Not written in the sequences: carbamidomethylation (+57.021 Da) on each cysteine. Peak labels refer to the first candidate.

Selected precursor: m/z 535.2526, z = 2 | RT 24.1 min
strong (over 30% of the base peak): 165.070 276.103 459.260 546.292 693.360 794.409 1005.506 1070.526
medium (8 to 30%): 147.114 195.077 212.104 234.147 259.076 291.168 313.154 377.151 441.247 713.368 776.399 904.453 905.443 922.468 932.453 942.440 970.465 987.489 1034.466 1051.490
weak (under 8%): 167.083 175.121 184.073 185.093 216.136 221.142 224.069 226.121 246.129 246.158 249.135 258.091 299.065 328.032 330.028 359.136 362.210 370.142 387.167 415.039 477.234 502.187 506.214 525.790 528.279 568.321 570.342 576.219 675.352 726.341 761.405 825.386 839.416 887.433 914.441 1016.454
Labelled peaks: y1 = 147.114; y2 = 234.147; y3 = 291.168; y4 = 362.210; y5 = 459.260; y6 = 546.292; y7 = 693.360; y8 = 794.409; y9 = 922.468; b2 = 276.103; b3 = 377.151; y2-H2O = 216.136; y5-H2O = 441.247; y6-H2O = 528.279; y7-H2O = 675.352; y8-H2O = 776.399; y9-H2O = 904.453; y9-NH3 = 905.443; b2-CH4SO = 212.104; b2-H2O = 258.091; b2-NH3 = 259.076; b3-CH4SO = 313.154; b4-H2O = 506.214; int. SP-H2O = 167.083; int. SP = 185.093; int. PAG = 226.121
Peptide candidates:
#1 M[Oxidation]QTFSPAGSK (99%)
Elemental formula: C45H72N12O16S | Theoretical neutral mass: 1068.4910 Da | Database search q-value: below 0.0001 | Protein's organism: Homo sapiens | Neutral mass: 1068.491 Da

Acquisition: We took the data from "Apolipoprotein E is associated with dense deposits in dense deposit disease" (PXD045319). Origin (species): Homo sapiens. Experimental condition: material: laser-microdissected glomeruli (FFPE kidney biopsy); clinical group: C3 glomerulonephritis. The protease used was trypsin.